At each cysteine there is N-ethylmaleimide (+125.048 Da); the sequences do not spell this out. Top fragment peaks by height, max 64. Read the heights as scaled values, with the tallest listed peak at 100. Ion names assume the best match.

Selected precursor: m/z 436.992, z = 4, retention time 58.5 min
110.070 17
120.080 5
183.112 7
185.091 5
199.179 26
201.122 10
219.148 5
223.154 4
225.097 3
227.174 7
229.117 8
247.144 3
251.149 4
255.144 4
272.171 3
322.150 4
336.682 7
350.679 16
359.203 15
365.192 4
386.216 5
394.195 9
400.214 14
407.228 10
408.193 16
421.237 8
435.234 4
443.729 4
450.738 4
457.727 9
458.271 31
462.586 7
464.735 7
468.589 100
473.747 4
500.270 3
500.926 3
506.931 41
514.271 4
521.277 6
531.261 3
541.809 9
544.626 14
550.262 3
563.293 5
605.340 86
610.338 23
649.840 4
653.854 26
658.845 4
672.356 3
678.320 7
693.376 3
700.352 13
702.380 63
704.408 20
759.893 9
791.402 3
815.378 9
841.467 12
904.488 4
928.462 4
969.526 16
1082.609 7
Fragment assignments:
ion	m/z
y(12)+++	468.589
y(5)+	605.340
y(12)++	702.380
y(13)+++	506.931
y(4)+	458.271
a(2)+	199.179
y(11)++	653.854
y(10)++	610.338
y(6)+	704.408
immonium H	110.070
y(8)+	969.526
y(3)+	359.203
y(14)+++	544.626
internal PSHIQH	700.352
y(7)+	841.467
y(10)+++	407.228
internal LD-CO	201.122
y(9)++	541.809
y(13)++	759.893
y(7)++	421.237
internal LD	229.117
y(9)+	1082.609
b(2)+	227.174
b(9)++	521.277
internal PS	185.091
internal VF-CO	219.148
immonium F	120.080
internal PSHIQ	563.293
internal PSHI	435.234
y(2)-NH3+	255.144
internal PSH	322.150
internal QHV	365.192
internal HI-CO	223.154
b(8)+	904.488
internal HI	251.149
y(2)+	272.171
internal SH	225.097
internal VF	247.144
y(12)-H2O++	693.376
Peptide: ILDPSHIQHVFVSPR, 0.99
Monoisotopic mass: 1743.9420 Da
Share of listed intensity explained: 80%
Bond coverage: 13 of 14

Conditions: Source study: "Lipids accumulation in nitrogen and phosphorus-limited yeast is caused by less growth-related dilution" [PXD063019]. The study's record names Yarrowia lipolytica and Rhodotorula toruloides. Sample conditions: strain: IFO0880; material: cells; method: label-free data-dependent acquisition, Orbitrap Fusion Lumos. The peptides come from proteins digested with trypsin. Fragmentation type: HCD.